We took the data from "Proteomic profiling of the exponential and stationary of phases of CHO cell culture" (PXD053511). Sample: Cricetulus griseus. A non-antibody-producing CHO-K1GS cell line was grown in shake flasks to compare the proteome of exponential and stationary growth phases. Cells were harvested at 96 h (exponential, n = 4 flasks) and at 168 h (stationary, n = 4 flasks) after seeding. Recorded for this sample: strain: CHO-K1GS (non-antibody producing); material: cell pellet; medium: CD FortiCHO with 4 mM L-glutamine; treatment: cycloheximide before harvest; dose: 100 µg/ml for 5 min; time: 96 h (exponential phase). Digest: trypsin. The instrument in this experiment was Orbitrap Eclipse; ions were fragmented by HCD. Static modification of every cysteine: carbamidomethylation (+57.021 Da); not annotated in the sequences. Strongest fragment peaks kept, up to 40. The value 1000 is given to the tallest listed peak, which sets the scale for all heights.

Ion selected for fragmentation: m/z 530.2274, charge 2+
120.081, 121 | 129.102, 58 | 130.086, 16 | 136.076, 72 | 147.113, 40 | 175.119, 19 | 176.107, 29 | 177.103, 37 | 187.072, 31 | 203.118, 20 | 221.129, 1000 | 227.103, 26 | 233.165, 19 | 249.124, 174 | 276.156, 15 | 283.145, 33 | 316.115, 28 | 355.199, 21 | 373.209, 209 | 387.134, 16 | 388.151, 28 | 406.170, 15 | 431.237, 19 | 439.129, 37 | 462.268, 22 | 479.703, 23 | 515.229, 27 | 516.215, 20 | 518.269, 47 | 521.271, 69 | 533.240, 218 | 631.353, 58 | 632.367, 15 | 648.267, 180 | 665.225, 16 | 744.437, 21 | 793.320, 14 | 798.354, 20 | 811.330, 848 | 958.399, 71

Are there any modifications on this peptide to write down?
No modification to report.

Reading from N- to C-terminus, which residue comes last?
Lysine (K).

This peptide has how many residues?
Its length is 8 residues.

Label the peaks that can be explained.
imm(F) 120.081 | y1-H2O 129.102 | y1-NH3 130.086 | imm(Y) 136.076 | y1 147.113 | a2 221.129 | int PE 227.103 | b2 249.124 | y2 276.156 | y3-H2O 355.199 | y3 373.209 | int CPE 387.134 | y6^2 406.170 | int YDC 439.129 | y7^2 479.703 | y4-H2O 515.229 | y4-NH3 516.215 | y4 533.240 | y5 648.267 | y6-H2O 793.320 | y6 811.330 | y7 958.399

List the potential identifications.
* TFYDCPEK, near certain, 99%

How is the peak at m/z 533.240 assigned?
m/z 533.240 is labelled y4, which refers to the last 4 residues (CPEK), charge 1+.

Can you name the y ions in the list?
y1, y2, y3, y4, y5, y6 and y7.

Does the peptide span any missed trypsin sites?
Zero.

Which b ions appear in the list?
b2.